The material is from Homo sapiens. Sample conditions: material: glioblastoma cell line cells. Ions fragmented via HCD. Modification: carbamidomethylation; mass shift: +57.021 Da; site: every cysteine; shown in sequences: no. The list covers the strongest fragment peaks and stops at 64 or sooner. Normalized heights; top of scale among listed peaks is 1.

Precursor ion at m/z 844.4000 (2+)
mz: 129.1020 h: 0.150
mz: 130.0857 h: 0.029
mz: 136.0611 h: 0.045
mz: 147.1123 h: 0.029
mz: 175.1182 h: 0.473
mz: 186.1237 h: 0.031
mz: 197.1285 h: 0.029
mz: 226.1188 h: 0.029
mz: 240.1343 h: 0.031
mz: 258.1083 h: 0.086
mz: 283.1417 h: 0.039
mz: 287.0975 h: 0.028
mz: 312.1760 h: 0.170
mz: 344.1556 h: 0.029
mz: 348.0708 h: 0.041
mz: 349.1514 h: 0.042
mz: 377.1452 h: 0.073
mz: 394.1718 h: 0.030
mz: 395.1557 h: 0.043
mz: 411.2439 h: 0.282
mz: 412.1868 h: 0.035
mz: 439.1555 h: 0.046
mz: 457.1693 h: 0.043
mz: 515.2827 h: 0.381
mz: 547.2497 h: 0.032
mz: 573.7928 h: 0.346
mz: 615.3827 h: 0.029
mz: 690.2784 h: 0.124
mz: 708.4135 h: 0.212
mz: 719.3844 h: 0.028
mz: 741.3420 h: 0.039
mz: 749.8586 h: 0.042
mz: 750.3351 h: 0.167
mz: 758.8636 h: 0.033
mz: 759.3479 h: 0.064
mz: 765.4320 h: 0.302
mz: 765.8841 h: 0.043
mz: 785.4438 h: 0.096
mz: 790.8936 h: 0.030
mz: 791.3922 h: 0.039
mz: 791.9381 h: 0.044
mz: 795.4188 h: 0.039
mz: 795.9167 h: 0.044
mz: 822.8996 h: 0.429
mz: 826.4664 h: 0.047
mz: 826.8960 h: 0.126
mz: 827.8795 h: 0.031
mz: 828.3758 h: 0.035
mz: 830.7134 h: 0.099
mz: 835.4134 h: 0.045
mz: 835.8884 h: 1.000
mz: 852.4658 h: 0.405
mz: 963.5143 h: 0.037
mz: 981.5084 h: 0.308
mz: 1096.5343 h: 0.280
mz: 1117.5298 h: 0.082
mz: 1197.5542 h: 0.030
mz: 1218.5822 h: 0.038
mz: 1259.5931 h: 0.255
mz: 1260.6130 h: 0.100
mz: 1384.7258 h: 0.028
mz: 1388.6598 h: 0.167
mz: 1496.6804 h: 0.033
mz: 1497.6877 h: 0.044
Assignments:
175.1182 → y1 +R
312.1760 → y2 +H
411.2439 → y3 +V
708.4135 → y6 +PSI
765.4320 → y7 +G
852.4658 → y8 +S
981.5084 → y9 +E
1096.5343 → y10 +D
1259.5931 → y11 +Y
1388.6598 → y12 +E
758.8636 → y13²⁺ +Q
749.8586 → y13-H2O²⁺
750.3351 → y13-NH3²⁺
283.1417 → b2-NH3
412.1868 → b3-NH3
690.2784 → b5-NH3
1496.6804 → b13-NH3
835.8884 → prec-NH3²⁺
258.1083 → int(QE)
1497.6877 → b13-NH3+i
Best hit: (carb)-KQEYDESGPSIVHR
Posterior probability: 99%
Mods: carbamylation on the N-terminus
Elemental formula: C71H110N22O26
Precursor mass error: -6.3 ppm
Intensity explained: 59%
Measured neutral mass: 1686.785 Da